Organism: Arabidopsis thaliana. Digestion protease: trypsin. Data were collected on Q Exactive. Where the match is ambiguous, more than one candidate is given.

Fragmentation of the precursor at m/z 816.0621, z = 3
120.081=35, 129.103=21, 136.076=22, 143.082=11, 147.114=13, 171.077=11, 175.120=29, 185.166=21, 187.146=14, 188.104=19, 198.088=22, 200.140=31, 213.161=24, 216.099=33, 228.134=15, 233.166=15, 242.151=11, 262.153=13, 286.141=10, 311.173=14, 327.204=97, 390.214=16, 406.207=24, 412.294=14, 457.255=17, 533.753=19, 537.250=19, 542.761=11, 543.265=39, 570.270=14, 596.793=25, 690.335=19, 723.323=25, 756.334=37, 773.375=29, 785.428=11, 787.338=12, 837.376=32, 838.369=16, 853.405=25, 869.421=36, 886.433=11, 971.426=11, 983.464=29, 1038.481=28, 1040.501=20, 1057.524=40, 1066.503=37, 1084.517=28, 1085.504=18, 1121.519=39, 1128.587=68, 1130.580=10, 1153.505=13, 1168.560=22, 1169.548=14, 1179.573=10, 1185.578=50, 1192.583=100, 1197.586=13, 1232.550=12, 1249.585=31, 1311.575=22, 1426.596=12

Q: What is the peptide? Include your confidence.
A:
#1 FLGHN[+0.9840]GEINTIQGNLNWM[+15.9949]QSR (confidence 0.90)

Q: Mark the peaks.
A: y10-CH4SO = 1185.578, y9-CH4SO = 1057.524, y9 = 1121.519, b10-H2O = 1066.503, b7 = 756.334, b8 = 869.421, immonium F = 120.081, y6 = 837.376, y10 = 1249.585, y1 = 175.120, b9 = 983.464, y6-CH4SO = 773.375, b10 = 1084.517, y5 = 723.323, y4 = 537.250, b10-H2O²⁺ = 533.753, y3 = 390.214, a2 = 233.166, b5 = 570.270, b11 = 1197.586, y2 = 262.153, y10-NH3 = 1232.550, b10²⁺ = 542.761, b11-H2O = 1179.573

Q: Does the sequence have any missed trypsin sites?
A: None present.

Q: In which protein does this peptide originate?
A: Ferredoxin-dependent glutamate synthase 1, chloroplastic/mitochondrial (GLU1, Q9ZNZ7), residues 333 to 353; the same sequence is also encoded elsewhere (other genes: 3).

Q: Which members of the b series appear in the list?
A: b5, b7, b8, b9, b10 and b11.